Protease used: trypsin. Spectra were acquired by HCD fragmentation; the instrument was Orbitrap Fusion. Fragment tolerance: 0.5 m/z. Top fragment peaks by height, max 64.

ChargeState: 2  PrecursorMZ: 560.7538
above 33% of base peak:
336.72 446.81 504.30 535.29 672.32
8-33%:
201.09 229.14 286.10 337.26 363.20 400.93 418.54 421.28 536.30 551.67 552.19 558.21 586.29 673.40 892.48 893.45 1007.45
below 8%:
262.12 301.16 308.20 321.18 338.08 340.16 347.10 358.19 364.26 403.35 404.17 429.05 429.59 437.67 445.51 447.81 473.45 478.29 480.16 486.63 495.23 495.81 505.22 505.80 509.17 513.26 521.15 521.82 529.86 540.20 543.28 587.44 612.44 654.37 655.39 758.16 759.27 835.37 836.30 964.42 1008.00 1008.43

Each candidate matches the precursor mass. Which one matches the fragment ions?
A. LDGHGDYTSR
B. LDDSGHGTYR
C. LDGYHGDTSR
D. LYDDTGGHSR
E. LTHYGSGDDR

LDGYHGDTSR, listed as C. Totals of matched b and y ions: 14 for A, 8 for B, 17 for C, 5 for D and 4 for E.

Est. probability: 0.99
Interpreted peaks: 262.12 (y2 +SR), 363.20 (y3 +T), 478.29 (y4 +D), 535.29 (y5 +G), 672.32 (y6 +H), 336.72 (y6++), 835.37 (y7 +Y), 418.54 (y7++), 892.48 (y8 +G), 446.81 (y8++), 1007.45 (y9 +D), 504.30 (y9++), 229.14 (b2 +LD), 286.10 (b3 +G), 586.29 (b5 +YH), 654.37 (y6-H2O), 655.39 (y6-NH3), 201.09 (a2), 421.28 (a4), 551.67 (precursor-H2O++), 364.26 (y3 isotope), 536.30 (y5 isotope), 587.44 (b5 isotope), 673.40 (y6 isotope), 893.45 (y8 isotope)